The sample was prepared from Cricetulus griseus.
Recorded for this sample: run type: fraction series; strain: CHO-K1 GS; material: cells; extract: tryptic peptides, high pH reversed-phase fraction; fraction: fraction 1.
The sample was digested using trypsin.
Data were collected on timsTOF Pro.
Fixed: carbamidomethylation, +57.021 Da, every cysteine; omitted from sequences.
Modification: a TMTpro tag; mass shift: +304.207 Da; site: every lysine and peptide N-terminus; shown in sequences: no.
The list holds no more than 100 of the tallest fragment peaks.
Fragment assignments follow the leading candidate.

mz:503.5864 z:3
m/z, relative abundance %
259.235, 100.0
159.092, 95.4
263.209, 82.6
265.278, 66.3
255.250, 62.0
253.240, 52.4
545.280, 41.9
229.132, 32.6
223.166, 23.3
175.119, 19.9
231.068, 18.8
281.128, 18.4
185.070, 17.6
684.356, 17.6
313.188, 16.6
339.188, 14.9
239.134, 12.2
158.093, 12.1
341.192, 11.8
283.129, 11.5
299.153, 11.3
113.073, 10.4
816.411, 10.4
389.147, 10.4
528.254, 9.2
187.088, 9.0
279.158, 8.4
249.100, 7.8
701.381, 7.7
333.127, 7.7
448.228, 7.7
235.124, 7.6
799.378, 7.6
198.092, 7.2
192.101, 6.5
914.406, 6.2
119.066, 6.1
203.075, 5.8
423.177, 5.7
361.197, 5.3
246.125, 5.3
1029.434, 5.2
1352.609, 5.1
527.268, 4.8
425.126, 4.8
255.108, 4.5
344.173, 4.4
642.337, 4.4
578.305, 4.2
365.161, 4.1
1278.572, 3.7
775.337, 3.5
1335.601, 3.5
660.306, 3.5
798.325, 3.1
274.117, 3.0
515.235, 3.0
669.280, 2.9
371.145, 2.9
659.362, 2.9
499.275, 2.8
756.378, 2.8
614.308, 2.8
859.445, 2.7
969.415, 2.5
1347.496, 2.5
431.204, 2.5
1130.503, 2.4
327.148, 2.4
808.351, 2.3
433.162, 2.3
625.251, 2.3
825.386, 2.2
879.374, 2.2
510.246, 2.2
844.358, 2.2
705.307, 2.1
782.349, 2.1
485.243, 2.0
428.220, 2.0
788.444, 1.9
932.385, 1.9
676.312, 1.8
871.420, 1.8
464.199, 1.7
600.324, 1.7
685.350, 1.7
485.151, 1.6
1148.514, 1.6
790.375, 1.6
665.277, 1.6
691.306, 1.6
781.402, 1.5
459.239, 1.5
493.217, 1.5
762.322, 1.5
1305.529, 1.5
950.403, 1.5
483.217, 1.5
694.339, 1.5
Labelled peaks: 175.119: y1 | 361.197: y2 | 448.228: y3 | 545.280: y4 | 701.381: y5 | 816.411: y6 | 578.305: b3 | 808.351: b5 | 158.093: y1-NH3 | 344.173: y2-NH3 | 431.204: y3-NH3 | 527.268: y4-H2O | 528.254: y4-NH3 | 684.356: y5-NH3 | 799.378: y6-NH3 | 914.406: y7-NH3 | 1029.434: y8-NH3 | 341.192: internal-RPS | 159.092: immonium W
Potential peptides:
1) GTDDDRPSWR, very high
PTMs: only the fixed ones | Formula: C57[13C]7H98N18[15N]2O22 | Error: +2.2 ppm | Intensity explained: 26% | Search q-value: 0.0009 | Neutral mass: 1507.737 Da | Order not shown by the fragments: G1-D3